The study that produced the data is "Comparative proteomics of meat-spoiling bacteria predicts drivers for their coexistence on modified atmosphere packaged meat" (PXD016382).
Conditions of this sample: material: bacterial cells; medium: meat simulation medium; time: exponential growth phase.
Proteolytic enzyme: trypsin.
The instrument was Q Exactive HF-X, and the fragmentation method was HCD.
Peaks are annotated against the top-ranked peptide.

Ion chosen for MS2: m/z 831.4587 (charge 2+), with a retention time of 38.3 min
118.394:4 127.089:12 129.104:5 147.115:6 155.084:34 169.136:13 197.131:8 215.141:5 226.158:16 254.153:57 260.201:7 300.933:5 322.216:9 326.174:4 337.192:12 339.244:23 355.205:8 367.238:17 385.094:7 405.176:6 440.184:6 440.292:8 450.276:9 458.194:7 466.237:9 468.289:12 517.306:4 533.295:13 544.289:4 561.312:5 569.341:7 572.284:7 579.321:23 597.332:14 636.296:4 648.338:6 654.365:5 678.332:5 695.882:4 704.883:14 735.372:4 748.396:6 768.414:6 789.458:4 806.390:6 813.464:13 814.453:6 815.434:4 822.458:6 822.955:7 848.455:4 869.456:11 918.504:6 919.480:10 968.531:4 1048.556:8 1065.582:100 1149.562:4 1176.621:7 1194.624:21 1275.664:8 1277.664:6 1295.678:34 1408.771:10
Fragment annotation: y1 (147.115); y2 (260.201); y4 (517.306); y5 (654.365); y6 (768.414); y7 (869.456); y8 (968.531); y9 (1065.582); y9^2 (533.295); y10 (1194.624); y11 (1295.678); y11^2 (648.338); y12 (1408.771); y12^2 (704.883); b2 (155.084); b3 (254.153); b4 (367.238); b5 (468.289); b6 (597.332); y1-18 (129.104); y9-17 (1048.556); y10-18 (1176.621); y11-18 (1277.664); y12-18^2 (695.882); b5-18 (450.276); b6-18 (579.321); a2 (127.089); a3 (226.158); a4 (339.244); a5 (440.292); a6 (569.341); parent-18^2 (822.458); internal PV-28 (169.136); internal PV (197.131); internal LT (215.141); internal EPV (326.174); internal PVTNHE (678.332); parent-18^2 13C (822.955)
Proposed peptide: GPVLTEPVTNHEQLK, secure, 99%
Modifications: none
Precursor error: +14.7 ppm
Intensity explained: 77%
Cleavages seen: 12 of 14
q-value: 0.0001
Source protein: D-alanine--D-alanine ligase (ddl, A0AAW9JSS1)
Location: 49-63
Protein's organism: Carnobacterium maltaromaticum